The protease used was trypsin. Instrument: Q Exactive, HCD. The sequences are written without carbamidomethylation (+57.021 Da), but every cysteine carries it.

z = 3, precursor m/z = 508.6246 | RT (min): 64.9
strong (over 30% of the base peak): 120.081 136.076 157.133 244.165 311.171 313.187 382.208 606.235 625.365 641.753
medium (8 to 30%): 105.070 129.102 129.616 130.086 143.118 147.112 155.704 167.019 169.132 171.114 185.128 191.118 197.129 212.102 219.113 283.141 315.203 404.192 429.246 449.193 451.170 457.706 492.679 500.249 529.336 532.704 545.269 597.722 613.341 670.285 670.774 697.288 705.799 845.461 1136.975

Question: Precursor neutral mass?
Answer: Applying (m/z − 1.00728) × 3 yields 1522.852 Da.

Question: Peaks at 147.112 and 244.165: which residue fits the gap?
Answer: For a gap of 97.053, the match is proline (P), with residue mass 97.053.

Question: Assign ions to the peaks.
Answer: y1 +K (147.11), y2 +P (244.17), y3 +A (315.20), y4 +N (429.25), y6 +PV (625.37), y6^2 (313.19), b2 +LG (171.11), b4 +PN (382.21), b5 +Y (545.27), y1-H2O (129.10), y1-NH3 (130.09), a2 (143.12), int. NAP (283.14), int. PVN (311.17), imm(Y) (136.08)

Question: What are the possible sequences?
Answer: LGPNYLQLPVNAPK
Conf.: very strong, 99%

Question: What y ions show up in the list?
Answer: y1, y2, y3, y4 and y6.

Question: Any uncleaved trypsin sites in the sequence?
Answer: None were missed.